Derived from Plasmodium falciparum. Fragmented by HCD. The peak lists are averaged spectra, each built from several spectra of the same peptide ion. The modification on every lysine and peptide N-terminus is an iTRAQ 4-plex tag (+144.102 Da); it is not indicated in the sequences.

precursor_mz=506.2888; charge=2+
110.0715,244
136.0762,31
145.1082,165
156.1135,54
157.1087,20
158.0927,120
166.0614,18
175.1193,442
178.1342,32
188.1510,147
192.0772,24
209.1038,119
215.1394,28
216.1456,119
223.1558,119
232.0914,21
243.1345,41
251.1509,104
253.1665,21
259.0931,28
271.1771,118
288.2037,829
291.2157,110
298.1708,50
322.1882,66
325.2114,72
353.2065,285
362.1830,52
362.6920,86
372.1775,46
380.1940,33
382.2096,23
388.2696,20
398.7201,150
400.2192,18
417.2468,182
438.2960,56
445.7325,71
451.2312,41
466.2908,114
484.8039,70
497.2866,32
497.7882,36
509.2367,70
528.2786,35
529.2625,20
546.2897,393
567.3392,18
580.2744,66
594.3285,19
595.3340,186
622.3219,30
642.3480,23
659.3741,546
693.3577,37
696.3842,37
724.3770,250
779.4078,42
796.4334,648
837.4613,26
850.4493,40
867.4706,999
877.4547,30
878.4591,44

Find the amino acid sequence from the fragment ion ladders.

Precursor m/z 506.2888 at 2+ works out to 1010.563 Da neutral mass.

From a start of water plus a proton (19.018), the y ions read from the C-terminal end:
y1 175.1193: +156.1015 = R
y2 288.2037: +113.0844 = L/I
y3 417.2468: +129.0431 = E
y4 546.2897: +129.0429 = E
y5 659.3741: +113.0844 = L/I
y6 796.4334: +137.0593 = H
Subtract the last y ion from the whole peptide (MH+): 215.14 = A with the terminal +144.10

b series, read from the N-terminus, beginning at a proton (1.007):
b1 216.1456: +215.1383 = A with the terminal +144.10
b2 353.2065: +137.0609 = H
b3 466.2908: +113.0843 = L/I
b4 595.3340: +129.0432 = E
b5 724.3770: +129.0430 = E
b6 837.4613: +113.0843 = L/I
Delta (MH+ - H2O - last b): 156.10 = R

Peptide matched to the spectrum: AHIEELR, computed mass 1010.563 Da. The steps do not tell L from I, so the letters chosen there are not shown by the ladders.

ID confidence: almost certain
Annotation: 110.0715 H immonium, 145.1082 cleaved tag, 157.1087 y1-H2O, 158.0927 y1-NH3, 175.1193 y1, 188.1510 a1, 215.1394 int IE-CO, 216.1456 b1, 223.1558 int HI-CO, 243.1345 int IE, 251.1509 int HI, 259.0931 int EE, 271.1771 y2-NH3, 288.2037 y2, 298.1708 b4^2+, 325.2114 a2, 353.2065 b2, 362.1830 int HIE-H2O, 362.6920 b5^2+, 372.1775 int IEE, 380.1940 int HIE, 398.7201 y6^2+, 400.2192 y3-NH3, 417.2468 y3, 438.2960 a3, 466.2908 b3, 497.2866 p-H2O^2+, 497.7882 p-H2O^2+ isotope, 509.2367 int HIEE, 528.2786 y4-H2O, 529.2625 y4-NH3, 546.2897 y4, 567.3392 a4, 595.3340 b4, 642.3480 y5-NH3, 659.3741 y5, 696.3842 a5, 724.3770 b5, 779.4078 y6-NH3, 796.4334 y6, 837.4613 b6